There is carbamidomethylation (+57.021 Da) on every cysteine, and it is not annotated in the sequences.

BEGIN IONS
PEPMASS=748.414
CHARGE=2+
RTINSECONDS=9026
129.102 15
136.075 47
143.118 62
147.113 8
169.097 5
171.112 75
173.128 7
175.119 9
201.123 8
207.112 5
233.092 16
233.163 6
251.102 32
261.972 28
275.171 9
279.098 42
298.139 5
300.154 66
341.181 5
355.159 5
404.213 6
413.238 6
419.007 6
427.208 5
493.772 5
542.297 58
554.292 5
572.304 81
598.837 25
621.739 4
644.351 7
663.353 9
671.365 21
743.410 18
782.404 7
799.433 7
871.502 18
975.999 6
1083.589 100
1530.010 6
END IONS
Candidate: GIELPDKVNNIGAR (confidence 99%)
Modified residues: none | Calculated monoisotopic mass: 1494.8154 Da | Matched intensity: 55% | Cleavages seen: 8 of 13 | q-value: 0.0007 | Source protein: Heat shock protein 60 (TRIADDRAFT_54071, B3RR11) | Location: 84-97 | Observed mass: 1494.813 Da | Order taken from the database: G1-I2, N9-A13
Fragment annotation: 143.118 is a2, 171.112 is b2, 175.119 is y1, 300.154 is b3, 341.181 is int. PDK, 413.238 is b4, 493.772 is y9²⁺, 542.297 is y10²⁺, 554.292 is int. PDKVN, 598.837 is y11²⁺, 644.351 is y6, 663.353 is y12²⁺, 743.410 is y7, 871.502 is y8, 1083.589 is y10

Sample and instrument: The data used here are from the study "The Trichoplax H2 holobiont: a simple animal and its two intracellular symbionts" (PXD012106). Sample source (organism): Trichoplax sp. H2. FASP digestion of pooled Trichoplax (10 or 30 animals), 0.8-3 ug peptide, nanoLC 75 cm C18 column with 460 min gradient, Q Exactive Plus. Experimental condition: material: whole animals. Digested with trypsin. Note that fragmentation was by HCD.